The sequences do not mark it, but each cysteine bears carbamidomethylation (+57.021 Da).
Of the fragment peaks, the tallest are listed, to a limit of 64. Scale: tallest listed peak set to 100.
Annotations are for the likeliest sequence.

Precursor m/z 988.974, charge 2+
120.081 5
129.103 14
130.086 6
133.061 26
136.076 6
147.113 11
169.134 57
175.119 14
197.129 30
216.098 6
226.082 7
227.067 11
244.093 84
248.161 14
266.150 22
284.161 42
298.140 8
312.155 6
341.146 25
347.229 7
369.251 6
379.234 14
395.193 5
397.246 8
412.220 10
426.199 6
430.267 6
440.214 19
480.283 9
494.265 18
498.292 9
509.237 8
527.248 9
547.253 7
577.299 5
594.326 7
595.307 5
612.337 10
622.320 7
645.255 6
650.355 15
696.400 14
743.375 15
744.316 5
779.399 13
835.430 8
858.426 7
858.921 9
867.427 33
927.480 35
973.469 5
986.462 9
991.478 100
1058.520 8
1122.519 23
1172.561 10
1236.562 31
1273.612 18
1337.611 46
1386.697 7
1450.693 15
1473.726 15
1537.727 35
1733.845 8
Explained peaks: y1-H2O (129.103), y1-NH3 (130.086), y1 (147.113), internal-PV-CO (169.134), internal-PV (197.129), a2 (216.098), b2-H2O (226.082), b2-NH3 (227.067), b2 (244.093), y2 (248.161), internal-PVS-H2O (266.150), internal-PVS (284.161), b3 (341.146), y3 (347.229), internal-PVSL (397.246), a4 (412.220), y4-CH4SO (430.267), b4 (440.214), y4 (494.265), internal-PVSLT (498.292), b5-H2O (509.237), b5 (527.248), internal-PVSLTN (612.337), b6-H2O (622.320), internal-PDEGVM[+15.9949] (645.255), y6 (650.355), y7 (779.399), y16-CH4SO²⁺ (835.430), y16-H2O²⁺ (858.426), y16-NH3²⁺ (858.921), y16²⁺ (867.427), y9-CH4SO (927.480), y9-H2O (973.469), b9 (986.462), y9 (991.478), y10-CH4SO (1058.520), y10 (1122.519), y11-CH4SO (1172.561), y11 (1236.562), y12-CH4SO (1273.612), y12 (1337.611), y13-CH4SO (1386.697), y13 (1450.693), y14-CH4SO (1473.726), y14 (1537.727), y16 (1733.845)
Likeliest peptide: DQPVSLTNMPDEGVM[+15.9949]VTK
Certainty: confident, 99%
Calculated monoisotopic mass: 1975.9231 Da
Cleavages seen: 14 of 17
Protein match: Interleukin-1 receptor antagonist protein (IL1RN, P18510)
Protein's organism: Homo sapiens

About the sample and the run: The sample was obtained from Homo sapiens. Fragmentation was carried out by HCD.